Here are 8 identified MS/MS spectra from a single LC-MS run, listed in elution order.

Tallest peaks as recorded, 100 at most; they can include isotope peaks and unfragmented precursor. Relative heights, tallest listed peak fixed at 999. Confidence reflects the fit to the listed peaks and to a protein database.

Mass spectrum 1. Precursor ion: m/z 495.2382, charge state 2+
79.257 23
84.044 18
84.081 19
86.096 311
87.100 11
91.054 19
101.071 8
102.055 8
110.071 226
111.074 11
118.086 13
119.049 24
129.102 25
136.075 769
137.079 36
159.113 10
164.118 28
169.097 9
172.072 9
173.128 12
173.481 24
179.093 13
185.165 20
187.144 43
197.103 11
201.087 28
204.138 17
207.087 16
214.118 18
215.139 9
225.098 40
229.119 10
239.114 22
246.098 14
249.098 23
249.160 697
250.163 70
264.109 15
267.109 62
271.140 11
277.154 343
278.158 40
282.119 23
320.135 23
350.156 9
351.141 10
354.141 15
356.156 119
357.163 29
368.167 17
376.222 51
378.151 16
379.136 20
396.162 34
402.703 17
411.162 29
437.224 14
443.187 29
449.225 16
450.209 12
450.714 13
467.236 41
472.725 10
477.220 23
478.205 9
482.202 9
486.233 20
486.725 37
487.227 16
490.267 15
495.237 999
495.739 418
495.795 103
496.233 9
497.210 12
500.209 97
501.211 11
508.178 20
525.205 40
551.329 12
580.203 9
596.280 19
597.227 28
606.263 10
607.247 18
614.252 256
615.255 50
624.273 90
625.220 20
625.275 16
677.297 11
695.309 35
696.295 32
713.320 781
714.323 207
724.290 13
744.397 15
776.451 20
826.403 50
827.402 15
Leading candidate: YIVNGSHEA (99%)
Theoretical neutral mass: 988.4614 Da
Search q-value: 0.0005
Source protein: Eukaryotic translation initiation factor 5 (EIF5, P55010)
Ions assigned: 84.04 (immonium E-H2O), 86.10 (immonium L/I), 87.10 (immonium L/I 13C), 102.06 (immonium E), 110.07 (immonium H), 111.07 (immonium H 13C), 136.08 (immonium Y), 137.08 (immonium Y 13C), 172.07 (int NG), 197.10 (int SH-CO), 201.09 (y2-H2O), 207.09 (int SH-H2O), 214.12 (int VN), 225.10 (int SH), 239.11 (int HE-CO), 249.10 (int HE-H2O), 249.16 (a2), 250.16 (a2 13C), 264.11 (int GSH-H2O), 267.11 (int HE), 271.14 (int VNG), 277.15 (b2), 278.16 (b2 13C), 282.12 (int GSH), 354.14 (int SHE), 356.16 (y3), 357.16 (y3 13C), 376.22 (b3), 396.16 (int NGSH), 411.16 (int GSHE), 443.19 (y4), 450.71 (b8++), 482.20 (y5-H2O), 486.23 (parent-H2O++), 486.73 (parent-NH3++), 487.23 (parent-NH3++ 13C), 490.27 (b4), 495.24 (parent++), 495.74 (parent++ 13C), 500.21 (y5), 501.21 (y5 13C), 597.23 (y6-NH3), 614.25 (y6), 615.26 (y6 13C), 695.31 (y7-H2O), 696.30 (y7-NH3), 713.32 (y7), 714.32 (y7 13C), 826.40 (y8), 827.40 (y8 13C)

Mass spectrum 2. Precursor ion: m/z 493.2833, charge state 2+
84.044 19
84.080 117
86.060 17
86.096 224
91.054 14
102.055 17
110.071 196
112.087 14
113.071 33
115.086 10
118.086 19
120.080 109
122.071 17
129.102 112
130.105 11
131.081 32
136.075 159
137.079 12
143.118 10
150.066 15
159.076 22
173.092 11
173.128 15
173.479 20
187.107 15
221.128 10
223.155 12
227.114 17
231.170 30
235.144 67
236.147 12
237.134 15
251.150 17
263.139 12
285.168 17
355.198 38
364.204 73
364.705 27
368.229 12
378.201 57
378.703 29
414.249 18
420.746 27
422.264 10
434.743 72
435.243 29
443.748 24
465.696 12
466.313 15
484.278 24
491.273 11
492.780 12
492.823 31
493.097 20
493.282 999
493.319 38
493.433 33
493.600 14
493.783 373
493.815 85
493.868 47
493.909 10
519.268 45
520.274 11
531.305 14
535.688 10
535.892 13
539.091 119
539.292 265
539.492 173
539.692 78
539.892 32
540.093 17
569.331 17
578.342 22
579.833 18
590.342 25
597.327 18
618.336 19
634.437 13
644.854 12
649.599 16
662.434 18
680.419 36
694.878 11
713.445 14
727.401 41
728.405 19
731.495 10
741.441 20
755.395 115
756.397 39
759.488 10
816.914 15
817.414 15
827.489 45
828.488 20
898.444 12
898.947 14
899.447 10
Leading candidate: GTFGRVHLV (99%)
Theoretical neutral mass: 984.5505 Da
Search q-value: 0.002
Ions assigned: 86.10 (immonium L/I), 110.07 (immonium H), 112.09 (immonium R-NH3), 118.09 (y1), 120.08 (immonium F), 131.08 (a2), 159.08 (b2), 231.17 (y2), 368.23 (y3), 378.20 (b7++), 378.70 (b7++ 13C), 414.25 (y7++), 434.74 (b8++), 435.24 (b8++ 13C), 484.28 (parent-H2O++), 491.27 (a5), 493.28 (parent++), 519.27 (b5), 520.27 (b5 13C), 590.34 (a6), 618.34 (b6), 680.42 (y6), 727.40 (a7), 728.41 (a7 13C), 755.40 (b7), 756.40 (b7 13C), 827.49 (y7), 828.49 (y7 13C)

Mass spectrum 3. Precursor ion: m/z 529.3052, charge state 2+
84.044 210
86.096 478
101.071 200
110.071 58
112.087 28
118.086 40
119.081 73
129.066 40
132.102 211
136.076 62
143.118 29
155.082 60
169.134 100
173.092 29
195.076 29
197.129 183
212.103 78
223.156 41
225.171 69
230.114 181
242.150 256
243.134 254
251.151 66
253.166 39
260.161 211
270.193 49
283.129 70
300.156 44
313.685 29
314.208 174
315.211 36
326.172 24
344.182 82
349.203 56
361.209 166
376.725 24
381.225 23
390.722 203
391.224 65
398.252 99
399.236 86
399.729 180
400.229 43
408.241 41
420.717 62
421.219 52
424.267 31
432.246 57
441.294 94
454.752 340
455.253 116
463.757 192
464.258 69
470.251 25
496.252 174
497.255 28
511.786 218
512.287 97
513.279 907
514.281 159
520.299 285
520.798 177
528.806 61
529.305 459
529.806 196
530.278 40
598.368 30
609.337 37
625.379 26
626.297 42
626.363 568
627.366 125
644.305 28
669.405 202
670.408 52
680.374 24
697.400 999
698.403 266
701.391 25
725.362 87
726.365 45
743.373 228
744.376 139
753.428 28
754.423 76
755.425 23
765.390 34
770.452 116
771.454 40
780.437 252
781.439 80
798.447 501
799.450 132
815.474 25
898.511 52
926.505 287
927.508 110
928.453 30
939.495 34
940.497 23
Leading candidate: RLQDLATQL (99%)
Theoretical neutral mass: 1056.5928 Da
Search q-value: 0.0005
Source protein: E3 ubiquitin-protein ligase BRE1B (RNF40, O75150)
Ions assigned: 84.04 (immonium Q-NH3), 86.10 (immonium L/I), 101.07 (immonium Q), 112.09 (immonium R-NH3), 132.10 (y1), 155.08 (int AT-H2O), 173.09 (int AT), 212.10 (int TQ-H2O), 230.11 (int TQ), 242.15 (y2-H2O), 243.13 (y2-NH3), 253.17 (b2-NH3), 260.16 (y2), 270.19 (b2), 300.16 (int DLA), 313.69 (b5++), 344.18 (y3-NH3), 349.20 (b6++), 361.21 (y3), 381.23 (b3-NH3), 390.72 (b7-H2O++), 391.22 (b7-H2O++ 13C), 398.25 (b3), 399.73 (b7++), 400.23 (b7++ 13C), 432.25 (y4), 454.75 (b8-H2O++), 455.25 (b8-H2O++ 13C), 463.76 (b8++), 464.26 (b8++ 13C), 496.25 (b4-NH3), 497.26 (b4-NH3 13C), 513.28 (b4), 514.28 (b4 13C), 520.30 (parent-H2O++), 520.80 (parent-H2O++ 13C), 529.31 (parent++), 529.81 (parent++ 13C), 598.37 (a5), 609.34 (b5-NH3), 626.36 (b5), 627.37 (b5 13C), 669.41 (a6), 670.41 (a6 13C), 680.37 (b6-NH3), 697.40 (b6), 698.40 (b6 13C), 770.45 (a7), 771.45 (a7 13C), 780.44 (b7-H2O), 781.44 (b7-H2O 13C), 798.45 (b7), 799.45 (b7 13C), 898.51 (a8), 926.51 (b8), 927.51 (b8 13C)

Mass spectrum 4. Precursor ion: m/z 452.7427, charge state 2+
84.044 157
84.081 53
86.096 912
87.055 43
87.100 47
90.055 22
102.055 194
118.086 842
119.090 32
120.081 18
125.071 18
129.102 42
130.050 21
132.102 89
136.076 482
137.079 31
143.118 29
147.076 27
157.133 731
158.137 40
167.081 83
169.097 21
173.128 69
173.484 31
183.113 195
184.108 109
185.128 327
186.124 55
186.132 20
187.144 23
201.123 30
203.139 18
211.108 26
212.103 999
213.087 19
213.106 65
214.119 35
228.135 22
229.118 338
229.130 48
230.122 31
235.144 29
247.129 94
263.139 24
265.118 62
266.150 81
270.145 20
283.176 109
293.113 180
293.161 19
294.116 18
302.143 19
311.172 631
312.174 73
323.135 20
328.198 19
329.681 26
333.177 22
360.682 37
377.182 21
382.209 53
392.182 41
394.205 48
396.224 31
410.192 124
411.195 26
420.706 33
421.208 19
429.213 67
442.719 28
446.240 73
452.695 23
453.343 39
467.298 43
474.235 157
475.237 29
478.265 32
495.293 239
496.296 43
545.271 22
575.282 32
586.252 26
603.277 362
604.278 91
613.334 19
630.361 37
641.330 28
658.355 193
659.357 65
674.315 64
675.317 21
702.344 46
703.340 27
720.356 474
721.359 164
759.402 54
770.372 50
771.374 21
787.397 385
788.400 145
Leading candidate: ALPNVYEV (99%)
Theoretical neutral mass: 903.4702 Da
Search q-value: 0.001
Source protein: DNA replication licensing factor MCM5 (MCM5, P33992)
Ions assigned: 84.04 (immonium E-H2O), 86.10 (immonium L/I), 87.06 (immonium N), 87.10 (immonium L/I 13C), 102.06 (immonium E), 118.09 (y1), 119.09 (y1 13C), 136.08 (immonium Y), 137.08 (immonium Y 13C), 157.13 (a2), 158.14 (a2 13C), 184.11 (int PN-CO), 185.13 (b2), 186.12 (int NV-CO), 186.13 (b2 13C), 212.10 (int PN), 213.11 (int PN 13C), 214.12 (int NV), 229.12 (y2-H2O), 230.12 (y2-H2O 13C), 235.14 (int VY-CO), 247.13 (y2), 263.14 (int VY), 265.12 (int YE-CO), 293.11 (int YE), 294.12 (int YE 13C), 311.17 (int PNV), 312.17 (int PNV 13C), 377.18 (int NVY), 392.18 (y3-H2O), 396.22 (b4), 410.19 (y3), 411.20 (y3 13C), 467.30 (a5), 474.24 (int PNVY), 475.24 (int PNVY 13C), 478.27 (b5-NH3), 495.29 (b5), 496.30 (b5 13C), 603.28 (int PNVYE), 604.28 (int PNVYE 13C), 630.36 (a6), 641.33 (b6-NH3), 658.36 (b6), 659.36 (b6 13C), 702.34 (y6-H2O), 720.36 (y6), 721.36 (y6 13C), 759.40 (a7), 770.37 (b7-NH3), 771.37 (b7-NH3 13C), 787.40 (b7), 788.40 (b7 13C)

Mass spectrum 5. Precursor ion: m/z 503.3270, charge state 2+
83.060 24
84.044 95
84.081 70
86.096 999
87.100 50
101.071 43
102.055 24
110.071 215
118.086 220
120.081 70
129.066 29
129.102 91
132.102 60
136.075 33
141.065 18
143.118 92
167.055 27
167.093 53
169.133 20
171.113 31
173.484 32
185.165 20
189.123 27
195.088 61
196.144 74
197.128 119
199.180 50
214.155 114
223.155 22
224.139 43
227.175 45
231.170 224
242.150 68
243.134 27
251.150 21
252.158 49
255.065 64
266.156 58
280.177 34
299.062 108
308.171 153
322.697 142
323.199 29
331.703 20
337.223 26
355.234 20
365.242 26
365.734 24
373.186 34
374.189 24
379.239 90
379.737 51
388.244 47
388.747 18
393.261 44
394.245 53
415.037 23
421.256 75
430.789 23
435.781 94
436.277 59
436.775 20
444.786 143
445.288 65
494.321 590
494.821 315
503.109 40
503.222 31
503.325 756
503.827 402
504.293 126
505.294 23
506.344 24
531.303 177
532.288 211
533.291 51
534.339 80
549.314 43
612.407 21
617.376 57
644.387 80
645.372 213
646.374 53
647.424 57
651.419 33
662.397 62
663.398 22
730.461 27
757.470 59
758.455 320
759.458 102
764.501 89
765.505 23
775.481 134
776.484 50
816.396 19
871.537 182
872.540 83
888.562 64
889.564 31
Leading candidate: QLLGHLLLV (99%)
Theoretical neutral mass: 1004.6383 Da
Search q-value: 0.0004
Source protein: Adenosine 5'-monophosphoramidase HINT2 (HINT2, Q9BX68)
Ions assigned: 84.04 (immonium Q-NH3), 86.10 (immonium L/I), 87.10 (immonium L/I 13C), 101.07 (a1), 110.07 (immonium H), 118.09 (y1), 143.12 (int LG-CO), 167.09 (int GH-CO), 171.11 (int LG), 195.09 (int GH), 199.18 (int LL-CO), 214.16 (a2), 223.16 (int HL-CO), 224.14 (b2-H2O), 227.18 (int LL), 231.17 (y2), 242.15 (b2), 251.15 (int HL), 266.16 (b5-H2O++), 308.17 (int LGH), 322.70 (b6-H2O++), 323.20 (b6-H2O++ 13C), 331.70 (b6++), 337.22 (b3-H2O), 355.23 (b3), 379.24 (b7-H2O++), 388.24 (b7++), 388.75 (b7++ 13C), 394.25 (b4-H2O), 421.26 (int LLGH), 435.78 (b8-H2O++), 444.79 (b8++), 445.29 (b8++ 13C), 494.32 (parent-H2O++), 494.82 (parent-H2O++ 13C), 503.33 (parent++), 503.83 (parent++ 13C), 531.30 (b5-H2O), 532.29 (b5-NH3), 533.29 (b5-NH3 13C), 549.31 (b5), 644.39 (b6-H2O), 645.37 (b6-NH3), 646.37 (b6-NH3 13C), 651.42 (y6), 662.40 (b6), 663.40 (b6 13C), 757.47 (b7-H2O), 758.46 (b7-NH3), 759.46 (b7-NH3 13C), 764.50 (y7), 765.51 (y7 13C), 775.48 (b7), 776.48 (b7 13C), 871.54 (b8-NH3), 872.54 (b8-NH3 13C), 888.56 (b8), 889.56 (b8 13C)

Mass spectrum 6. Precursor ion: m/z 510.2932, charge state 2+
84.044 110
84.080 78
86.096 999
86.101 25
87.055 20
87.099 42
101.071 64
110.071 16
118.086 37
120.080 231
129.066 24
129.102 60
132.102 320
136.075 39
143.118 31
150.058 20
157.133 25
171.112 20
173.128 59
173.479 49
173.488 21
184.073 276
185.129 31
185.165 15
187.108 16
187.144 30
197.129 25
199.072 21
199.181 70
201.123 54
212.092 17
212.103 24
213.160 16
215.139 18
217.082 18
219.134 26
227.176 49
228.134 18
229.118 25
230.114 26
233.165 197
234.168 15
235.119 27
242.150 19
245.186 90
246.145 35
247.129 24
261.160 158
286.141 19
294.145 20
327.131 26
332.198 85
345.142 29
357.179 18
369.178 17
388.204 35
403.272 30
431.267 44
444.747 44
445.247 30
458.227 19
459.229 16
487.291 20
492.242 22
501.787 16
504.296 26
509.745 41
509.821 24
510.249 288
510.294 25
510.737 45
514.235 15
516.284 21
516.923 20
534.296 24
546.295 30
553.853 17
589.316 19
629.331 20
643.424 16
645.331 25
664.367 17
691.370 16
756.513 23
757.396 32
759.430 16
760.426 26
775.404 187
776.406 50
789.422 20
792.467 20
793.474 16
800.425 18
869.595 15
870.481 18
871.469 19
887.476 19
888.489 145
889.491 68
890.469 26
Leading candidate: FLAVDTQLL (99%)
Theoretical neutral mass: 1018.5699 Da
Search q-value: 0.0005
Source protein: Protein lifeguard 1 (GRINA, Q7Z429)
Ions assigned: 84.04 (immonium Q-NH3), 86.10 (immonium L/I), 87.10 (immonium L/I 13C), 101.07 (immonium Q), 120.08 (immonium F), 132.10 (y1), 143.12 (int AV-CO), 157.13 (int LA-CO), 171.11 (int AV), 185.13 (int LA), 199.07 (int DT-H2O), 212.10 (int TQ-H2O), 217.08 (int DT), 227.18 (y2-H2O), 230.11 (int TQ), 233.17 (a2), 234.17 (a2 13C), 242.15 (int QL), 245.19 (y2), 261.16 (b2), 286.14 (int AVD), 327.13 (int DTQ-H2O), 332.20 (b3), 345.14 (int DTQ), 403.27 (a4), 431.27 (b4), 458.23 (int DTQL), 501.79 (parent-NH3++), 510.29 (parent++), 546.30 (b5), 589.32 (y5), 629.33 (b6-H2O), 757.40 (b7-H2O), 759.43 (y7), 775.40 (b7), 776.41 (b7 13C), 870.48 (b8-H2O), 871.47 (b8-NH3), 888.49 (b8), 889.49 (b8 13C)

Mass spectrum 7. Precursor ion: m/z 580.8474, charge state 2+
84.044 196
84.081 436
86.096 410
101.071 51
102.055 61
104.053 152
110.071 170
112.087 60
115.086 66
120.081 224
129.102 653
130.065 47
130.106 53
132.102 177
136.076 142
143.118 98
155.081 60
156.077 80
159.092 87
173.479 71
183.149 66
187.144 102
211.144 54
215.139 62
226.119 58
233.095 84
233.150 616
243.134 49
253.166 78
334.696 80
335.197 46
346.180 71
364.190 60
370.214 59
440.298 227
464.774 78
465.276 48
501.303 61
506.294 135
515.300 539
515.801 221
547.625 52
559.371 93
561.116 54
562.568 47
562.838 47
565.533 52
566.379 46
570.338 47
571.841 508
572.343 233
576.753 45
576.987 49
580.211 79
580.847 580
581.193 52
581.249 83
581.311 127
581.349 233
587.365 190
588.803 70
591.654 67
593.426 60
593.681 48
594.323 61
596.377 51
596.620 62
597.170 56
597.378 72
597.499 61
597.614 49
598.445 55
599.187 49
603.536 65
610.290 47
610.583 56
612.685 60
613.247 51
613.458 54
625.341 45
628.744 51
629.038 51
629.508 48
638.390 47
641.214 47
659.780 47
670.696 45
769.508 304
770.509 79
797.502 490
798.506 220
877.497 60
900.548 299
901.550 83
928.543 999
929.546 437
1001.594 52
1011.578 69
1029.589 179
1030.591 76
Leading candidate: GLIRFPLMTI (99%)
Theoretical neutral mass: 1159.6787 Da
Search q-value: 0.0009
Source protein: BTB/POZ domain-containing protein 2 (BTBD2, Q9BX70)
Ions assigned: 86.10 (immonium L/I), 104.05 (immonium M), 112.09 (immonium R-NH3), 120.08 (immonium F), 132.10 (y1), 143.12 (a2), 183.15 (int PL-CO), 211.14 (int PL), 215.14 (y2-H2O), 233.10 (int MT), 233.15 (y2), 346.18 (y3-H2O), 364.19 (y3), 440.30 (b4), 464.77 (b8++), 465.28 (b8++ 13C), 506.29 (b9-H2O++), 515.30 (b9++), 515.80 (b9++ 13C), 559.37 (a5), 570.34 (b5-NH3), 571.84 (parent-H2O++), 572.34 (parent-H2O++ 13C), 580.85 (parent++), 587.37 (b5), 769.51 (a7), 770.51 (a7 13C), 797.50 (b7), 798.51 (b7 13C), 877.50 (y7), 900.55 (a8), 901.55 (a8 13C), 928.54 (b8), 929.55 (b8 13C), 1001.59 (a9), 1011.58 (b9-H2O), 1029.59 (b9), 1030.59 (b9 13C)

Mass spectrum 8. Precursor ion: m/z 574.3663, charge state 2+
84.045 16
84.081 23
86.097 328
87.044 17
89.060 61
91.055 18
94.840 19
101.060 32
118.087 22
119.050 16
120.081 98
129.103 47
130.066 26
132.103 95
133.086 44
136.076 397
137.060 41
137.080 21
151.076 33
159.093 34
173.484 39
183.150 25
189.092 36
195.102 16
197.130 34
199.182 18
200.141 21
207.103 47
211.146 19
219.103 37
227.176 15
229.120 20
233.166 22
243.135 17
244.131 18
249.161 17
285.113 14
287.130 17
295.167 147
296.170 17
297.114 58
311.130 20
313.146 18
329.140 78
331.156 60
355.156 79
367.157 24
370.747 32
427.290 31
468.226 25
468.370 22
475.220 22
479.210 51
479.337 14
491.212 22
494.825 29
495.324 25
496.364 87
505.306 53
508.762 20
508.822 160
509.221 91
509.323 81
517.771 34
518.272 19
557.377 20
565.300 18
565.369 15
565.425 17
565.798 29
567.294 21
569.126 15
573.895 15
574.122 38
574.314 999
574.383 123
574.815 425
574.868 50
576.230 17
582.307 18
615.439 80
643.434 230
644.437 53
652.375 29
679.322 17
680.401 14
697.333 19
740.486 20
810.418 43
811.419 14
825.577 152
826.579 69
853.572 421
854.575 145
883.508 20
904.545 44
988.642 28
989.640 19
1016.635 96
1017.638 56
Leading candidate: RLLIFPLYI (99%)
Theoretical neutral mass: 1146.7165 Da
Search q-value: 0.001
Source protein: Germ cell-less protein-like 1 (GMCL1, Q96IK5)
Ions assigned: 86.10 (immonium L/I), 120.08 (immonium F), 132.10 (y1), 136.08 (immonium Y), 137.08 (immonium Y 13C), 183.15 (int PL-CO), 199.18 (int LL-CO), 211.15 (int PL), 227.18 (int LL), 295.17 (y2), 296.17 (y2 13C), 370.75 (b6++), 427.29 (b7++), 468.37 (a4), 479.34 (b4-NH3), 496.36 (b4), 505.31 (y4), 508.82 (b8++), 509.32 (b8++ 13C), 565.37 (parent-H2O++), 615.44 (a5), 643.43 (b5), 644.44 (b5 13C), 652.38 (y5), 740.49 (b6), 825.58 (a7), 826.58 (a7 13C), 853.57 (b7), 854.58 (b7 13C), 988.64 (a8), 989.64 (a8 13C), 1016.64 (b8), 1017.64 (b8 13C)

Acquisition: The sample is from Homo sapiens. Experimental condition: run type: fraction series; strain: SK-N-MC expressing HLA-A*02:01; material: cells; health: Ewing sarcoma; treatment: interferon gamma; dose: 100 IU/mL; time: 24 h; extract: HLA class I peptides (bb7.2 immunoprecipitation); fraction: 10. No protease step here; the peptides were measured undigested. MS instrument: Orbitrap Fusion | fragmentation: HCD.